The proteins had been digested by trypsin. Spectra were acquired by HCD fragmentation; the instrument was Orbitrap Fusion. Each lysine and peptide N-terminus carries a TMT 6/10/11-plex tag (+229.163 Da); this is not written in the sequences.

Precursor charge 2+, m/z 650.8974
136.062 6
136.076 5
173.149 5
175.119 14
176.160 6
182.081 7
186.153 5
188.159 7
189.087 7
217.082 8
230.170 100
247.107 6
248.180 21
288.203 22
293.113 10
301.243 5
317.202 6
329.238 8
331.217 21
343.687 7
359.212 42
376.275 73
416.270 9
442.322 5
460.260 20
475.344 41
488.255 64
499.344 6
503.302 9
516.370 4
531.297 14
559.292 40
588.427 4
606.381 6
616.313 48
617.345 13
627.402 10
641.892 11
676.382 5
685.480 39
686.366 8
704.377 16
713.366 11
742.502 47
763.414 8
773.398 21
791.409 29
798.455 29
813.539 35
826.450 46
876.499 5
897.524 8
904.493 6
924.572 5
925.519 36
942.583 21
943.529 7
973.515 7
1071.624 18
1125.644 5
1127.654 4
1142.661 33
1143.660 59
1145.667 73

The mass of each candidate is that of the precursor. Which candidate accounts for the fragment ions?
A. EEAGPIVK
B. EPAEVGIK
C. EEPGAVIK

Option A.

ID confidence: 0.99
Annotated peaks:
376.28: y1
475.34: y2
588.43: y3
685.48: y4
742.50: y5
813.54: y6
942.58: y7
359.21: b1
488.26: b2
559.29: b3
616.31: b4
713.37: b5
826.45: b6
925.52: b7
924.57: y7-18
331.22: a1
460.26: a2
531.30: a3
798.46: a6
897.52: a7
641.89: precursor-18^2
230.17: cleaved tag